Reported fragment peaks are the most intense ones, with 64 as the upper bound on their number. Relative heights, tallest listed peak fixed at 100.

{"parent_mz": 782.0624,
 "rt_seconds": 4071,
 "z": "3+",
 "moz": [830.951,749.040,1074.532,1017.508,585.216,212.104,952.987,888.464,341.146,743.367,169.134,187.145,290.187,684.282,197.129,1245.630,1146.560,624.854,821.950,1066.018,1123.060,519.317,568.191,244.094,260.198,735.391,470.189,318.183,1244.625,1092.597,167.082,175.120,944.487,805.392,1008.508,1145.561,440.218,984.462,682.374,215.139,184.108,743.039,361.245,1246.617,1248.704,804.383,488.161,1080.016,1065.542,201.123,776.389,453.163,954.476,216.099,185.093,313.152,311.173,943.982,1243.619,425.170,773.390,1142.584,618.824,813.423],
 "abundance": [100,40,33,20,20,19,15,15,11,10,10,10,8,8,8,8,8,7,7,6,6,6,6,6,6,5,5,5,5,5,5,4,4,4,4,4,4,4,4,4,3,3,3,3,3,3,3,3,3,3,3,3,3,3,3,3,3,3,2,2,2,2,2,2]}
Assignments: 260.198 is y2 +LK | 361.245 is y3 +T | 519.317 is y5 +GT | 735.391 is y7 +SE | 1092.597 is y10 +PFI | 1248.704 is y11 +R | 624.854 is y11^2 | 682.374 is y12^2 +D | 830.951 is y15^2 +PSL | 888.464 is y16^2 +D | 952.987 is y17^2 +E | 1017.508 is y18^2 +E | 1074.532 is y19^2 +N | 1123.060 is y20^2 +P | 749.040 is y20^3 | 197.129 is b2 +VP | 311.173 is b3 +N | 440.218 is b4 +E | 684.282 is b6 +ED | 805.392 is b14^2 | 821.950 is y15-18^2 | 943.982 is y17-18^2 | 1008.508 is y18-18^2 | 1066.018 is y19-17^2 | 169.134 is a2 | 776.389 is prec-17^3 | 167.082 is int PS-18 | 184.108 is int PN-28 | 185.093 is int PS | 187.145 is int TL-28 | 201.123 is int SL | 212.104 is int PN | 215.139 is int TL | 216.099 is int NE-28 | 244.094 is int NE | 341.146 is int PNE | 470.189 is int PNEE | 488.161 is int NEED | 585.216 is int PNEED | 944.487 is y17-18^2+i
Candidate sequences: {"VPNEEDPSLDRPFISEGTTLK": 0.99}
Modifications: none; Chemical formula: C102H162N26O37; Precursor mass error: +2.5 ppm; Explained intensity: 81%; Cleavages seen: 13 of 20; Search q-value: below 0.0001; Source protein: TGF-beta receptor type-1 (TGFBR1, P36897); Protein positions: 158-178; Neutral mass: 2343.165 Da

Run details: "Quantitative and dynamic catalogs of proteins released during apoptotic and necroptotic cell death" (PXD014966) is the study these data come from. The sample is from Homo sapiens. Recorded for this sample: time: 3 h; method: label-free. Proteins were digested with trypsin. Precursors were fragmented using HCD.